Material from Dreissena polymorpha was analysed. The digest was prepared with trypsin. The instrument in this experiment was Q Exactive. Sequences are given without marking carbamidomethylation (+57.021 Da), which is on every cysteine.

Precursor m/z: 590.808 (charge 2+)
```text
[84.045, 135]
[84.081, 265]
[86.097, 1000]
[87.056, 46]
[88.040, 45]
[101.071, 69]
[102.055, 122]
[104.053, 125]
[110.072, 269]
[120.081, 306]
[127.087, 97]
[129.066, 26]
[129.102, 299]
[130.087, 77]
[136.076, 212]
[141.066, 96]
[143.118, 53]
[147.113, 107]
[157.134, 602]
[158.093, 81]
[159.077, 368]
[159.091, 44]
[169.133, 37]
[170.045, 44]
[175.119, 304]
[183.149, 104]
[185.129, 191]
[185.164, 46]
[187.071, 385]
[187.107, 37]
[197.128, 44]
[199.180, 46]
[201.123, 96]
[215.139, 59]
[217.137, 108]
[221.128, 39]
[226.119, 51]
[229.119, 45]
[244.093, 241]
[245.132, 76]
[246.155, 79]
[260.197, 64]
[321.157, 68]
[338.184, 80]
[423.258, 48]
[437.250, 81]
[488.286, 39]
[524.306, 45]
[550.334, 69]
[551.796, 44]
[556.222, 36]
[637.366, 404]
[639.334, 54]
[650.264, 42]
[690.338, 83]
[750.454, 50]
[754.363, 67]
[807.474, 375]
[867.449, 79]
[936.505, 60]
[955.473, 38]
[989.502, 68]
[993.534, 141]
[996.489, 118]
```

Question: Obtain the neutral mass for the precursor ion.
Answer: First m/z − 1.00728, then × 2: 1179.601 Da.

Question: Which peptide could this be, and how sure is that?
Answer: AIELDDTYLK
Assignment confidence: high

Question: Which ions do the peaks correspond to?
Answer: 147.113 = y1; 260.197 = y2; 423.258 = y3; 524.306 = y4; 639.334 = y5; 754.363 = y6; 867.449 = y7; 996.489 = y8; 185.129 = b2; 129.102 = y1-18; 130.087 = y1-17; 157.134 = a2; 84.045 = imm. E-18; 84.081 = imm. K-17; 86.097 = imm. L/I; 88.040 = imm. D; 102.055 = imm. E; 136.076 = imm. Y
Further peaks fit a co-eluting peptide: DAGEGISLVYR (2+), giving 175.119 = y1; 187.071 = b2; 244.093 = b3; 338.184 = y2; 437.250 = y3; 550.334 = y4; 637.366 = y5; 750.454 = y6; 807.474 = y7; 993.534 = y9